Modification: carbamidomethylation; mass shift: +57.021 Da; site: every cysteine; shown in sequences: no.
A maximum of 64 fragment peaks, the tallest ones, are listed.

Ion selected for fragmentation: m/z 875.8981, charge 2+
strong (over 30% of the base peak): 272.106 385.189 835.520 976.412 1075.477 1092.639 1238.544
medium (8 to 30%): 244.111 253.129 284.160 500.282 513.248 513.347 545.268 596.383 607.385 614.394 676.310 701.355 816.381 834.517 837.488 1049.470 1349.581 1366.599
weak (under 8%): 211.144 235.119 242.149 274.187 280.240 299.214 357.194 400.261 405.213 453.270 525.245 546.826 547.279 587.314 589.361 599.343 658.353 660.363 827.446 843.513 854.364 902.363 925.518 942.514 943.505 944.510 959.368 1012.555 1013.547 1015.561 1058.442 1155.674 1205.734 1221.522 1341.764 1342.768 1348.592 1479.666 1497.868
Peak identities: 242.149 (LQ internal); 244.111 (a2); 272.106 (b2); 274.187 (y2); 357.194 (a3); 385.189 (b3); 405.213 (LQY internal); 500.282 (y4); 513.248 (b4); 587.314 (y5); 676.310 (b5); 701.355 (y6); 816.381 (y7); 976.412 (y8); 1075.477 (y9); 1221.522 (y10-NH3); 1238.544 (y10); 1349.581 (y11-NH3); 1366.599 (y11)
Call: [+43.0058]-PMLQYVCDNSPEVR
Confidence: almost certain
Alternative assignments: none close
Modified residues: carbamylation on the N-terminus
Calculated mass: 1749.7814 Da
Error: +0.1 ppm
Organism: Homo sapiens
Order not shown by the fragments: P1-M2, P11-E12, V13-R14

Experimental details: Sample origin: Homo sapiens. Recorded for this sample: strain: BT-474; material: cultured breast cancer cells; extract: full proteome, hydrophilic strong anion exchange fractionation; fraction: 11. Digestion: trypsin. The spectra were recorded with HCD fragmentation.